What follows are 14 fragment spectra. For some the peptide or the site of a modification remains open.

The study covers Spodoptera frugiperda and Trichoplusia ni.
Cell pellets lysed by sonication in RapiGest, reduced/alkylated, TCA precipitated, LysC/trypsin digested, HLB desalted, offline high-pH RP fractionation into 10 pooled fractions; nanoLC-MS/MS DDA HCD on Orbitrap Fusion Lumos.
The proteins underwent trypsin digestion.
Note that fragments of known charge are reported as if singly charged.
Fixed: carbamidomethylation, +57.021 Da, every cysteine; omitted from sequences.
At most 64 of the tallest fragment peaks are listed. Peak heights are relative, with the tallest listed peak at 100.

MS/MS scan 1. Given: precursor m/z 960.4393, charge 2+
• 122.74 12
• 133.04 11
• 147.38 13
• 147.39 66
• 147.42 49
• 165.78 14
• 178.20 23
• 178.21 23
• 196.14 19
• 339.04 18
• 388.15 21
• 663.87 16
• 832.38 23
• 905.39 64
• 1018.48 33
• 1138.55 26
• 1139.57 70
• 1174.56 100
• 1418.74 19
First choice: DSNANSGVGVLGQGDSANEK selected as M+1
How sure: 60%
Alternatives: none
Peak assignments: 388.15 b4, 905.39 y9, 1018.48 y10, 1174.56 y12

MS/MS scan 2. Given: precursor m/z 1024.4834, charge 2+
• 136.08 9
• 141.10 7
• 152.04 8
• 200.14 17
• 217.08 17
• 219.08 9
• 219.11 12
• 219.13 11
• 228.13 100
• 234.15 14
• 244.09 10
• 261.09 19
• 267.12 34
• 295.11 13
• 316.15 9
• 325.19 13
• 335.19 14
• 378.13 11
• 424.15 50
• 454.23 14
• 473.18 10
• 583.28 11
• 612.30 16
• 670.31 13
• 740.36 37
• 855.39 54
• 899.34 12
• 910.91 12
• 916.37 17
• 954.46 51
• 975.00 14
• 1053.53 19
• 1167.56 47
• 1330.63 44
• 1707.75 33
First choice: ININ[Deamidated]DFYNVVDQNYTSK
How sure: 90%
Alternatives: none
Bonds covered: 11 of 16
Peak assignments: 136.08 imm(Y), 200.14 a2, 228.13 b2, 234.15 y2, 244.09 internal DQ, 335.19 y3, 378.13 internal N[Deamidated]DF, 612.30 y5, 740.36 y6, 855.39 y7, 910.91 y15++, 954.46 y8, 1053.53 y9, 1167.56 y10, 1330.63 y11, 1707.75 y14

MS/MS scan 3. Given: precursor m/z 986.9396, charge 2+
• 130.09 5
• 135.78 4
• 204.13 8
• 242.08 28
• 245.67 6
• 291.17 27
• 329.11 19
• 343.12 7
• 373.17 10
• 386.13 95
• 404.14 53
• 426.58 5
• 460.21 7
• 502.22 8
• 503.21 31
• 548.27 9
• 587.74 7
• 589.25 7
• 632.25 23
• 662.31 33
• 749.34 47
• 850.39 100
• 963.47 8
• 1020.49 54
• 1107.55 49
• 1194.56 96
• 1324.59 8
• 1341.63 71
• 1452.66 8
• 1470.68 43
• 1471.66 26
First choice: [Carbamyl]-SESGVEFSSGITSNQESGK
How sure: 90%
Alternatives: none
Bonds covered: 13 of 18
Peak assignments: 130.09 y1-NH3, 204.13 y2, 242.08 b2-H2O, 291.17 y3, 329.11 b3-H2O, 373.17 internal ESGV, 386.13 b4-H2O, 404.14 b4, 503.21 b5, 548.27 y5, 632.25 b6, 662.31 y6, 749.34 y7, 850.39 y8, 963.47 y9, 1020.49 y10, 1107.55 y11, 1194.56 y12, 1324.59 y13-NH3, 1341.63 y13, 1452.66 y14-H2O, 1470.68 y14

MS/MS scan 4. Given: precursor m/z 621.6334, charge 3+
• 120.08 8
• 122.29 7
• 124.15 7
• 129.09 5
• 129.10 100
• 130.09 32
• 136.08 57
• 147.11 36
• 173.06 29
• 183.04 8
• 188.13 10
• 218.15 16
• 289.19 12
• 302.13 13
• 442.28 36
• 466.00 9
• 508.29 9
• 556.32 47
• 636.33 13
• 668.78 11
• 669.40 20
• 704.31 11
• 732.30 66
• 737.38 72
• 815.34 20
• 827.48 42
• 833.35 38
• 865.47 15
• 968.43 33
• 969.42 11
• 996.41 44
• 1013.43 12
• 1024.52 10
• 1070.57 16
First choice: DREMAETYKTEAFAAK selected as M+2
How sure: 99%
Alternatives: none
Bonds covered: 9 of 15
Peak assignments: 120.08 imm(F), 129.10 y1-H2O, 130.09 y1-NH3, 136.08 imm(Y), 147.11 y1, 218.15 y2, 289.19 y3, 302.13 b5++, 636.33 y6, 668.78 b11-H2O++, 704.31 b12-H2O++, 732.30 b6, 737.38 y7, 815.34 b7-H2O, 833.35 b7, 865.47 y8, 996.41 b8

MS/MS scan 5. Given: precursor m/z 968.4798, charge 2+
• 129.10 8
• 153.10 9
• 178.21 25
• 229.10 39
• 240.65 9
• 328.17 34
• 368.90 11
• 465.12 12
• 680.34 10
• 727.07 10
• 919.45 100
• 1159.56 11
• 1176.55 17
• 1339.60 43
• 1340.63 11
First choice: GVLPMVYQEPAASDW[Dioxidation]LK
How sure: 35%
Alternatives: none
Peak assignments: 129.10 a2, 229.10 internal PM, 328.17 internal PMV, 680.34 y5, 919.45 y8, 1176.55 y10, 1339.60 y11

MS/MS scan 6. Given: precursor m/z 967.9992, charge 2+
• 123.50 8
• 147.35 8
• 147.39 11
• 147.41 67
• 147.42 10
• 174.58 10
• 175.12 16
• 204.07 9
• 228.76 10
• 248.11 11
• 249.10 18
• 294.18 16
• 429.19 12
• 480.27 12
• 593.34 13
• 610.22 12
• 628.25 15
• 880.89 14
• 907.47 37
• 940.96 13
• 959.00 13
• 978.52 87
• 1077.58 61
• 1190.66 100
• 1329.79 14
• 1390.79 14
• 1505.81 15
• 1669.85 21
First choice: QHYDTVLVAGGAELPAHR selected as M+1
How sure: 99%
Alternatives: none
Bonds covered: 8 of 17
Peak assignments: 175.12 y1, 248.11 b2-H2O, 249.10 b2-NH3, 429.19 b3, 480.27 y4, 907.47 y9, 978.52 y10, 1077.58 y11, 1190.66 y12, 1390.79 y14, 1505.81 y15

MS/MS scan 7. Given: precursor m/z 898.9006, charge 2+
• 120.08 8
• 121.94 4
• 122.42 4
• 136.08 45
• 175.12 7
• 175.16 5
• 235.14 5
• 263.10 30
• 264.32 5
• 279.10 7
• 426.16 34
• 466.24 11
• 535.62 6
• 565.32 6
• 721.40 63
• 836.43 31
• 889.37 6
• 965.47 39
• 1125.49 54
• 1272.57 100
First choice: FDYVFCEN[Deamidated]GVVQYR
How sure: 99%
Alternatives: none
Bonds covered: 10 of 13
Peak assignments: 120.08 imm(F), 136.08 imm(Y), 175.12 y1, 263.10 b2, 279.10 internal DY, 426.16 b3, 466.24 y3, 565.32 y4, 721.40 y6, 836.43 y7, 965.47 y8, 1125.49 y9, 1272.57 y10

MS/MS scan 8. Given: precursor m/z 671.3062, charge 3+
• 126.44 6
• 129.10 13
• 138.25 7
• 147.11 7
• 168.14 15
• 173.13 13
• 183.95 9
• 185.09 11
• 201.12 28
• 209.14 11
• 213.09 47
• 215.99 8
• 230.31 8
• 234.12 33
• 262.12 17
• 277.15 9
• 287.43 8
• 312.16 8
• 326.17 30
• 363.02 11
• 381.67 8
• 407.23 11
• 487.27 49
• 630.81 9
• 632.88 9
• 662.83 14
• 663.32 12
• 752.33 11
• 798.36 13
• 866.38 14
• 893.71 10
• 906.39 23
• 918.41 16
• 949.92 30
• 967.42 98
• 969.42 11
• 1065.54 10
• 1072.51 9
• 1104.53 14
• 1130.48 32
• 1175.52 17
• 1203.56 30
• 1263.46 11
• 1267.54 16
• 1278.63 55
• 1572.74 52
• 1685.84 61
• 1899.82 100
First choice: ISSESLQHYTGTN[Deamidated]M[Oxidation]SPSR
How sure: 75%
Alternatives: none
Peak assignments: 173.13 a2, 201.12 b2, 798.36 y14++, 866.38 y8, 906.39 y16++, 949.92 y17++, 967.42 y9, 1130.48 y10, 1203.56 b11, 1267.54 y11

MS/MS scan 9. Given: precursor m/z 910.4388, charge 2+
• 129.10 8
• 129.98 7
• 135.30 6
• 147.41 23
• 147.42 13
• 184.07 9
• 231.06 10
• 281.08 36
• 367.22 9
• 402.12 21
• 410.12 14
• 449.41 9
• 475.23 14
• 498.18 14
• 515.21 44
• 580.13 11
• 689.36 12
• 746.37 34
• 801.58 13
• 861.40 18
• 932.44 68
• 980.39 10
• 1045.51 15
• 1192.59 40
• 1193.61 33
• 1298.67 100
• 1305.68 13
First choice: DDGNLIFIAN[Deamidated]QDENIK
How sure: 90%
Alternatives: none
Bonds covered: 8 of 15
Peak assignments: 129.10 y1-H2O, 231.06 b2, 402.12 b4, 498.18 b5-NH3, 515.21 b5, 746.37 y6, 861.40 y7, 932.44 y8, 1045.51 y9, 1192.59 y10, 1305.68 y11

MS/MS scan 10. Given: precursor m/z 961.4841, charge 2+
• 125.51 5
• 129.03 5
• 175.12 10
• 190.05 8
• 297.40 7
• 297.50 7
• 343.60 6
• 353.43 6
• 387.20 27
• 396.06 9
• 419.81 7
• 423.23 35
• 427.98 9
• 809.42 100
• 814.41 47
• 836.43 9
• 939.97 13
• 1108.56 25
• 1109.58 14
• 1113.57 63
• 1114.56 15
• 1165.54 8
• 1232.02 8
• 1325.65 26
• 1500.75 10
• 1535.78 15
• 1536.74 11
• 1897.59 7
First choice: TERPIPN[Deamidated]ALDYIDFTR
How sure: 90%
Alternatives: none
Bonds covered: 6 of 15
Peak assignments: 175.12 y1, 387.20 b3, 423.23 y3, 809.42 b7, 814.41 y6, 1108.56 b10, 1113.57 y9, 1325.65 y11, 1535.78 y13

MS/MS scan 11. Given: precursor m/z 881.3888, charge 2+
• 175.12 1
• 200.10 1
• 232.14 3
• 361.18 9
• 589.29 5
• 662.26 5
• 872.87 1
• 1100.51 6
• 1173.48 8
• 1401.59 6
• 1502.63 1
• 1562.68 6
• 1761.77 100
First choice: AQPMPDGLPEDIDEGR with a sodium ion in place of a proton (+21.982 Da); the site is not settled
How sure: 40%
Alternatives: none
Peak assignments: 175.12 y1, 200.10 b2, 232.14 y2, 361.18 y3, 589.29 y5, 662.26 b6, 872.87 p-NH3++, 1100.51 y10, 1173.48 b11, 1401.59 b13, 1562.68 y14, 1761.77 p

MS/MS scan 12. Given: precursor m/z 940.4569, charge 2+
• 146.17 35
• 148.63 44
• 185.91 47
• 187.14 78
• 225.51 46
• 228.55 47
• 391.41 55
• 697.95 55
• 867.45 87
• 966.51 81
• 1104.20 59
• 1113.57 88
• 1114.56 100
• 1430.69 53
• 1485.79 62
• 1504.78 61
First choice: TLYADAMFVDEHTPLR selected as M+1
How sure: 80%
Alternatives: none
Peak assignments: 187.14 a2, 867.45 y7, 966.51 y8, 1113.57 y9, 1430.69 y12

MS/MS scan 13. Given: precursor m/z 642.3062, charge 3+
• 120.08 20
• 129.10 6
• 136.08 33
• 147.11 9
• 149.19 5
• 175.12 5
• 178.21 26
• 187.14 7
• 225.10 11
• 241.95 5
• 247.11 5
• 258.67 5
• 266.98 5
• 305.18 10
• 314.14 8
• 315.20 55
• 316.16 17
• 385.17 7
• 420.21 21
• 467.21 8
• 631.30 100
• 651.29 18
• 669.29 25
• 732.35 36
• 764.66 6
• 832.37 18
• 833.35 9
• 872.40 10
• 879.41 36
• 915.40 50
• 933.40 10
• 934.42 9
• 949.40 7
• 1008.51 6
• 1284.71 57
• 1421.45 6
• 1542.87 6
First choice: SHNTGTAYTLFTPNN[Deamidated]SAK
How sure: 90%
Alternatives: SHNTGTAYTLFTPN[Deamidated]NSAK (5%)
Bonds covered: 9 of 17
Peak assignments (first sequence): 120.08 imm(F), 129.10 y1-H2O, 136.08 imm(Y), 147.11 y1, 225.10 b2, 305.18 y3, 316.16 y6++, 420.21 y4, 467.21 b9++, 631.30 y6, 651.29 b7-H2O, 669.29 b7, 732.35 y7, 879.41 y8, 915.40 b9-H2O, 933.40 b9

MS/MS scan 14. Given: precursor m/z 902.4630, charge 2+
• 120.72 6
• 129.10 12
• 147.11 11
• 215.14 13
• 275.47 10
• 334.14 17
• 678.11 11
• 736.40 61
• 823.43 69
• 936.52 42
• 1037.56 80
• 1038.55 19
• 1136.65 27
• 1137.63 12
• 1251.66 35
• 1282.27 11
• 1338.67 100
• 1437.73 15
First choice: YTSLSDVTLSPIYTSR selected as M+1
How sure: 90%
Alternatives: none
Bonds covered: 7 of 15
Peak assignments: 215.14 internal TL, 334.14 b3-H2O, 736.40 y6, 823.43 y7, 936.52 y8, 1037.56 y9, 1136.65 y10, 1251.66 y11, 1338.67 y12